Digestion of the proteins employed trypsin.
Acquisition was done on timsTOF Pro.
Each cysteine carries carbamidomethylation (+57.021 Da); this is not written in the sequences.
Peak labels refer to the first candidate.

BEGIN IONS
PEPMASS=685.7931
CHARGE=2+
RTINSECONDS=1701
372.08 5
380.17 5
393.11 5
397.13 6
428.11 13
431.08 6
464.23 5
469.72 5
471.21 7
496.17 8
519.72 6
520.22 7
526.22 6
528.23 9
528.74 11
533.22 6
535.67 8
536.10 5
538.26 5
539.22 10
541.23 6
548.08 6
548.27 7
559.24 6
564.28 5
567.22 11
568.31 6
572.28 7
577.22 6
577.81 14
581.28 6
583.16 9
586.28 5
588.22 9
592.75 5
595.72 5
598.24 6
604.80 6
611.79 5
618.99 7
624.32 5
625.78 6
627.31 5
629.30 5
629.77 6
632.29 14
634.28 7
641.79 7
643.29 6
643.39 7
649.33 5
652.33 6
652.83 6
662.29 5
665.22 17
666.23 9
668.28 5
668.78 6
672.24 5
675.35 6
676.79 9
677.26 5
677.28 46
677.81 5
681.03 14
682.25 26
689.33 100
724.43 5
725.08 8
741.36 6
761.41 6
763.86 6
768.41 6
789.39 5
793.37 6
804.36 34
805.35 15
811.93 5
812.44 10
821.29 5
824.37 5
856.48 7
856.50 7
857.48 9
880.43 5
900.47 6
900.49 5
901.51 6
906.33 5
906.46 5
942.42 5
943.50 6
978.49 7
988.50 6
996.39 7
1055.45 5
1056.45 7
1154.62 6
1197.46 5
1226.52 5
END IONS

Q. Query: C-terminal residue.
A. Residue: arginine (R).

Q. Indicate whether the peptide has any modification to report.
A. No, nothing to report.

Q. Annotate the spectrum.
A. 471.21 -> y8(2+), 496.17 -> int(ENHD), 519.72 -> y9-NH3(2+), 520.22 -> y9-NH3(2+) M+1, 528.23 -> y9(2+), 528.74 -> y9(2+) M+1, 533.22 -> b9(2+), 567.22 -> b4, 592.75 -> y10(2+), 665.22 -> b5-NH3, 676.79 -> parent-H2O(2+), 677.28 -> parent-NH3(2+), 682.25 -> b5, 689.33 -> y6, 804.36 -> y7, 1055.45 -> y9

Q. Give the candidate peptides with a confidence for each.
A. WENHDPTQGMR
Chance of being right: 99%

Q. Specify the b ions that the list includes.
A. b4, b5 and b9.

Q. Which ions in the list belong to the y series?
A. y6, y7, y8, y9 and y10.

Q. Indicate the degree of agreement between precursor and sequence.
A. Calculated m/z: 685.7989; error: -8.5 ppm.

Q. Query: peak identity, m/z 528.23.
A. At m/z 528.23: y9(2+), corresponding to the last 9 residues (NHDPTQGMR), charge 2+.